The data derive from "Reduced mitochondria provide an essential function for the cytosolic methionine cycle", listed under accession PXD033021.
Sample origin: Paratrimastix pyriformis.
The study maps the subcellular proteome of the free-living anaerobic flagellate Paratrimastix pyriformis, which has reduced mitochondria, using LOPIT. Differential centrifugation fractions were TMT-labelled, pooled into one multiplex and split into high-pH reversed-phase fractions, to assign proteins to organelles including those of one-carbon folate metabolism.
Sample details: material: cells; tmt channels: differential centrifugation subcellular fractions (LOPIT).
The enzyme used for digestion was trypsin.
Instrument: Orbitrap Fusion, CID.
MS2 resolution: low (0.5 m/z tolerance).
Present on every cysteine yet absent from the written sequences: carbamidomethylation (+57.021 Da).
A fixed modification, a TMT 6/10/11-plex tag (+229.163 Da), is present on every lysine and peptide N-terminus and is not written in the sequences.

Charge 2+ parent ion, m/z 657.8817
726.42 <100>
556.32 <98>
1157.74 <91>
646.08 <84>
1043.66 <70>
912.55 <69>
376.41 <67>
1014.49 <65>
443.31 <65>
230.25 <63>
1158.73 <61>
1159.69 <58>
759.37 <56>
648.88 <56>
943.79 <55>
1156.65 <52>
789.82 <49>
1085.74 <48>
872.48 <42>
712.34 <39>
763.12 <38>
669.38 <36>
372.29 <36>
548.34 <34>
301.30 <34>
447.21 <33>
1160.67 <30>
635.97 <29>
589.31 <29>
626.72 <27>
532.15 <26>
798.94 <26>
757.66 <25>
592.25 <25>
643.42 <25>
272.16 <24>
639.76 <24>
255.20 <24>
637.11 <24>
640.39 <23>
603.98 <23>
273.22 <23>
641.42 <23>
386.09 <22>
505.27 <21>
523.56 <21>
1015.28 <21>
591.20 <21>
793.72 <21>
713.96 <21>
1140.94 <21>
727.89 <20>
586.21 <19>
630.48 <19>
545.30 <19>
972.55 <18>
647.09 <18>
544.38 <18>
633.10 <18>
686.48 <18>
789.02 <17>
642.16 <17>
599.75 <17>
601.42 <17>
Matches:
1) AAALIGWMPR | firm, 99%
Monoisotopic mass: 1313.7481 Da; Precursor mass error: +0.6 ppm; Share of listed intensity explained: 42%; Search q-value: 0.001; Source protein: Nuclear pore complex protein Nup85 (PAPYR_4953, A0ABQ8UMD2); Residues: 730-739; Organism: Paratrimastix pyriformis; Order taken from the database: P9-R10
Marked peaks: 272.16 y2, 589.31 y4, 646.08 y5, 759.37 y6, 872.48 y7, 943.79 y8, 1014.49 y9, 301.30 b1, 372.29 b2, 443.31 b3, 556.32 b4, 669.38 b5, 726.42 b6, 912.55 b7, 1043.66 b8, 255.20 y2-NH3, 386.09 y3-NH3, 648.88 p-H2O²⁺, 647.09 y5 iso1